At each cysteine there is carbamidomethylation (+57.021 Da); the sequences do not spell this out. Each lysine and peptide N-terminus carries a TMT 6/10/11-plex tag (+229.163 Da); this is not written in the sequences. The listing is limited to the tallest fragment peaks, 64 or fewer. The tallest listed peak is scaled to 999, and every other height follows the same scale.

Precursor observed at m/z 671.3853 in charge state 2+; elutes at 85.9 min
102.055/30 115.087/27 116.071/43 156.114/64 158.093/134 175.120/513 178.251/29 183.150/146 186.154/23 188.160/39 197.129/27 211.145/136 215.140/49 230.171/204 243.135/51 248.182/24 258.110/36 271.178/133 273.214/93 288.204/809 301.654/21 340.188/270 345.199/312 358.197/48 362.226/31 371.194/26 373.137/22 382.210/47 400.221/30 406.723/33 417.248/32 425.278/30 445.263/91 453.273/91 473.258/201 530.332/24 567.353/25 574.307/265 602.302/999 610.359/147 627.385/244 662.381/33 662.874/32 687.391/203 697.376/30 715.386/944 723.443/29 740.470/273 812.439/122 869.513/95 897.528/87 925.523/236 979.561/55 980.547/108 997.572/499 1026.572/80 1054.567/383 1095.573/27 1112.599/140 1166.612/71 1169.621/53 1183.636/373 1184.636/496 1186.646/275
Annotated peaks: {"175.120": "y1 +R", "288.204": "y2 +I", "417.248": "y3 +E", "530.332": "y4 +L", "627.385": "y5 +P", "740.470": "y6 +L", "869.513": "y7 +E", "997.572": "y8 +Q", "345.199": "b1 +D", "473.258": "b2 +Q", "602.302": "b3 +E", "715.386": "b4 +L", "812.439": "b5 +P", "925.523": "b6 +L", "1054.567": "b7 +E", "158.093": "y1-NH3", "271.178": "y2-NH3", "400.221": "y3-NH3", "610.359": "y5-NH3", "723.443": "y6-NH3", "362.226": "y6-NH3^2", "979.561": "y8-H2O", "980.547": "y8-NH3", "697.376": "b4-H2O", "445.263": "a2", "574.307": "a3", "687.391": "a4", "897.528": "a6", "1026.572": "a7", "662.381": "precursor-H2O^2", "662.874": "precursor-NH3^2", "183.150": "LP-CO internal", "211.145": "LP internal", "215.140": "EL-CO internal", "243.135": "EL internal", "258.110": "QE internal", "340.188": "ELP internal", "371.194": "QEL internal", "453.273": "ELPL internal", "102.055": "immonium E", "230.171": "tag ion"}
Sequence: DQELPLEIR - 99%
Share of listed intensity explained: 80%
Bond coverage: 8 of 8
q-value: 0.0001
Source protein: Chaperone protein HtpG (htpG, Q24VT7)
Protein's organism: Desulfitobacterium hafniense
Measured neutral mass: 1340.756 Da
Order not shown by the fragments: none

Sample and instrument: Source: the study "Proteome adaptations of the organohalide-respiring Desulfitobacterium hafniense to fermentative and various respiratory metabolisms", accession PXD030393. Material from Desulfitobacterium hafniense DCB-2 was analysed. Sample conditions: strain: DCB-2; material: cells; extract: OFF-Gel peptide fraction; fraction: 01. For digestion, trypsin was used. Instrument: Orbitrap Fusion Lumos; fragmentation: HCD.